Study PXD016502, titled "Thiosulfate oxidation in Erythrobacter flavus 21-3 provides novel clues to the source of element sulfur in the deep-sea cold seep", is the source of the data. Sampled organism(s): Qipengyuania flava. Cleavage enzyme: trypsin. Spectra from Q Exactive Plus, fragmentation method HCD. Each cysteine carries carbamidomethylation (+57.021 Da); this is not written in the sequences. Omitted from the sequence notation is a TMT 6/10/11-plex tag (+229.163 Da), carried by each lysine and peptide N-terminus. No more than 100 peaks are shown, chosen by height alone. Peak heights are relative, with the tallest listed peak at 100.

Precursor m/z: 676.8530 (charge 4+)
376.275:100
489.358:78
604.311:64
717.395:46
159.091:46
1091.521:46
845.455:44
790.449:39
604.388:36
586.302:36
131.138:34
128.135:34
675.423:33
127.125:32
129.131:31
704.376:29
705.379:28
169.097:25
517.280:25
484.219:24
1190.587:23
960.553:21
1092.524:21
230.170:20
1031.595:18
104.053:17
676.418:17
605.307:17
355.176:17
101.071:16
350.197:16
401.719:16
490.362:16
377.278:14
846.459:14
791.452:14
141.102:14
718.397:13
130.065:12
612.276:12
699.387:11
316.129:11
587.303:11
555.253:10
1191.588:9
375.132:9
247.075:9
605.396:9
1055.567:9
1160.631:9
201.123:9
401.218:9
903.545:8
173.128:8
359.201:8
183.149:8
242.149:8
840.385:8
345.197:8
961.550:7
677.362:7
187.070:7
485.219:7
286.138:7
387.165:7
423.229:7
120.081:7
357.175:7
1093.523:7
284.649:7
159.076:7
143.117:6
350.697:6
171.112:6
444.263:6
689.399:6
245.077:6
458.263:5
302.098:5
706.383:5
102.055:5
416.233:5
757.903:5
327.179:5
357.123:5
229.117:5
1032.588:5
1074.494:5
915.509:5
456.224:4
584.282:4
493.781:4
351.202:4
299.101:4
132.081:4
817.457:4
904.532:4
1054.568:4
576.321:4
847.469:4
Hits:
1) DATSLQMDVPAWEAGLDADLK - high
PTMs: only the fixed ones | Elemental formula: C113[13C]8H192N26[15N]2O39S | Monoisotopic mass: 2703.3831 Da | Mass error: -0.1 ppm | Intensity explained: 79% | Bond coverage: 15 of 20 | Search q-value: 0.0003 | Source protein: Glutamyl-tRNA(Gln) amidotransferase subunit A (gatA, A0A5P6NAM6) | Position in protein: 242-262 | Species: Qipengyuania flava | Measured neutral mass: 2703.383 Da | Order not fixed by the main ion series: M7-D8, P10-W12, G15-L16, D17-A18
Assignments: 101.071 Imm-Q, 102.055 Imm-E, 104.053 Imm-M, 127.125 reporter ion, 128.135 reporter ion, 129.131 reporter ion, 131.138 reporter ion, 141.102 internal PA-CO, 143.117 internal GL-CO, 159.076 internal DA-CO, 159.091 Imm-W, 169.097 internal PA, 171.112 internal GL, 173.128 internal SL-CO, 187.070 internal DA, 201.123 internal SL, 229.117 internal LD, 230.170 intact tag, 242.149 internal LQ, 247.075 internal MD, 286.138 internal GLD, 302.098 internal DAD, 316.129 internal WE, 345.197 b1, 355.176 internal PAW, 357.175 internal AGLD, 375.132 internal QMD, 376.275 y1, 377.278 y1 iso1, 387.165 internal AWE, 416.233 b2, 484.219 internal PAWE, 485.219 internal PAWE iso1, 489.358 y2, 490.362 y2 iso1, 517.280 b3, 555.253 internal PAWEA, 576.321 a4, 586.302 b4-H2O, 587.303 b4-H2O iso1, 604.311 b4, 604.388 y3, 605.396 y3 iso1, 612.276 internal PAWEAG, 689.399 a5, 699.387 b5-H2O, 717.395 b5, 718.397 b5 iso1, 757.903 y12++, 790.449 y5, 791.452 y5 iso1, 817.457 a6, 845.455 b6, 846.459 b6 iso1, 847.469 b6 iso2, 960.553 y7, 961.550 y7 iso1, 1031.595 y8, 1074.494 b8-NH3, 1091.521 b8, 1092.524 b8 iso1, 1093.523 b8 iso2, 1160.631 y9, 1190.587 b9, 1191.588 b9 iso1